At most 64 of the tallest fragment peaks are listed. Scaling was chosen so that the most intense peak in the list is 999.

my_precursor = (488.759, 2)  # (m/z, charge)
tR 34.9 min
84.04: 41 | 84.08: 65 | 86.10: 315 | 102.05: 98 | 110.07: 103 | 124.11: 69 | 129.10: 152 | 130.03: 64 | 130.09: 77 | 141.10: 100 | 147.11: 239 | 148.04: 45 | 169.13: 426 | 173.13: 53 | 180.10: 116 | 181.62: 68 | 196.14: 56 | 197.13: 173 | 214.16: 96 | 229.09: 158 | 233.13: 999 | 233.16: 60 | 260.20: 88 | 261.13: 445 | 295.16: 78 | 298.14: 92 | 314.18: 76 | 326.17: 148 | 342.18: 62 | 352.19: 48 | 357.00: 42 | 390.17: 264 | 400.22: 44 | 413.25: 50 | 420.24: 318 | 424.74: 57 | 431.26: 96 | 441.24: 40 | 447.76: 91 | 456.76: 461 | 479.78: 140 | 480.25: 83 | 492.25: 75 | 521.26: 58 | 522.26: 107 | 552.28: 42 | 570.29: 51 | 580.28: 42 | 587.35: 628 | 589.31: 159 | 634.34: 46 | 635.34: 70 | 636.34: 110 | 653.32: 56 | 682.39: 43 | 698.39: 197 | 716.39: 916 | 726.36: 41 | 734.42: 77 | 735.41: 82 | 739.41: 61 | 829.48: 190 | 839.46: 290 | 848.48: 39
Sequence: M(ox)LEVGGNIK (confidence 99%)
Modifications: oxidation on M1
Chemical formula: C41H73N11O14S
Calculated monoisotopic mass: 975.5059 Da
Cleavages seen: 6 of 8
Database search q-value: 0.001
Precursor neutral mass: 975.503 Da
Order not shown by the fragments: V4-G5, G6-N7
Explained peaks: a2 = 233.13; y7 = 716.39; y6 = 587.35; precursor-CH4SO 2+ = 456.76; b2 = 261.13; imm(L/I) = 86.10; b3 = 390.17; y1 = 147.11; y7-H2O = 698.39; y8 = 829.48; b2-CH4SO = 197.13; int(GGN) = 229.09; y1-H2O = 129.10; b3-CH4SO = 326.17; imm(E) = 102.05; y4 = 431.26; y2 = 260.20; precursor-NH3 2+ = 480.25; y1-NH3 = 130.09; imm(K-NH3) = 84.08; int(GGNI) = 342.18; b7-CH4SO = 653.32; y4-H2O = 413.25; imm(E-H2O) = 84.04

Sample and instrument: The sample analysed here came from Arabidopsis thaliana. Recorded for this sample: genotype: DCS1 overexpression (YFP tag); treatment: immunoprecipitation bait DCS1 (YFP tag). The digesting enzyme was trypsin. Instrument and fragmentation method: Orbitrap Fusion, HCD.